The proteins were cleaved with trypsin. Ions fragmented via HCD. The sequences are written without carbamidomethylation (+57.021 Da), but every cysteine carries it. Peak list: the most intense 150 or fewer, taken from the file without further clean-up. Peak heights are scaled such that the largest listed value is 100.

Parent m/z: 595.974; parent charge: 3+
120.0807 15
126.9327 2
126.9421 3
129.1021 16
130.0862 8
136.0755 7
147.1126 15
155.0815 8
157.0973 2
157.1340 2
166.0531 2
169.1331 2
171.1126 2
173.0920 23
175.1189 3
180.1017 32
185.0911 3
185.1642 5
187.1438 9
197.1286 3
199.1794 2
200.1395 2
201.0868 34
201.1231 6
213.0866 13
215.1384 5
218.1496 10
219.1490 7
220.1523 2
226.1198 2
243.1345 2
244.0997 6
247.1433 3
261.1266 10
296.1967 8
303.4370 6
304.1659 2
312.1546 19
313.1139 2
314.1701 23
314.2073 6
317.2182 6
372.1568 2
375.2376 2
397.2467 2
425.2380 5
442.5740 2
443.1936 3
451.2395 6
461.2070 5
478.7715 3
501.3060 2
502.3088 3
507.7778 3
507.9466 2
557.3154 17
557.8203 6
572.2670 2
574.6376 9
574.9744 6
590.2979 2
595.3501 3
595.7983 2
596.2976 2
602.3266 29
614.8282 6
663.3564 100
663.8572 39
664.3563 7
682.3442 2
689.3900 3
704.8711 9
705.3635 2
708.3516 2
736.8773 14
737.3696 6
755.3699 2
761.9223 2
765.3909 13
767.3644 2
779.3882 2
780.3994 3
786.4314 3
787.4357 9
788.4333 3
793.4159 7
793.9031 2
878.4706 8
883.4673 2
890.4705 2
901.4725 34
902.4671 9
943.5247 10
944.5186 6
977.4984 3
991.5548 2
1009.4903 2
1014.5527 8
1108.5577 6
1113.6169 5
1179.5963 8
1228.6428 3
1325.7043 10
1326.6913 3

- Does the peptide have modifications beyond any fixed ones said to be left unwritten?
  The answer is yes: oxidation on M4.

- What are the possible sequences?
  AELM[+15.9949]PDVLPDRSEVAK
Match confidence: confident, 99%

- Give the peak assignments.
  129.1021 [y(1)-H2O], 130.0862 [y(1)-NH3], 147.1126 [y(1)], 171.1126 [internal VA], 173.0920 [a(2)], 185.0911 [internal PD-CO], 200.1395 [y(2)-H2O], 201.0868 [b(2)], 201.1231 [y(2)-NH3], 213.0866 [internal PD], 215.1384 [internal EL-CO], 218.1496 [y(2)], 243.1345 [internal EL], 261.1266 [internal LM[+15.9949]], 312.1546 [internal PDV], 314.1701 [b(3)], 317.2182 [y(3)], 425.2380 [internal PDVL], 443.1936 [b(4)-H2O], 451.2395 [y(8)²⁺], 461.2070 [b(4)], 507.7778 [y(9)²⁺], 557.3154 [y(10)²⁺], 557.8203 [y(10)²⁺ 13C], 574.6376 [precursor-CH4SO³⁺], 574.9744 [precursor-CH4SO³⁺ 13C], 590.2979 [precursor-NH3³⁺], 614.8282 [y(11)²⁺], 663.3564 [y(12)²⁺], 663.8572 [y(12)²⁺ 13C], 664.3563 [y(12)²⁺ 13C2], 689.3900 [y(6)], 704.8711 [y(13)-CH4SO²⁺], 708.3516 [b(7)-CH4SO], 736.8773 [y(13)²⁺], 793.4159 [y(14)²⁺], 883.4673 [y(8)-H2O], 901.4725 [y(8)], 1014.5527 [y(9)], 1113.6169 [y(10)], 1228.6428 [y(11)], 1325.7043 [y(12)]

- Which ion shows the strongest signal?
  m/z 663.3564, ion y(12)²⁺, the last 12 residues (PDVLPDRSEVAK), charge 2+.

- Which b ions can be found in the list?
  b2, b3 and b4.

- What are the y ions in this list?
  y1, y2, y3, y6, y8, y9, y10, y11, y12, y13 and y14.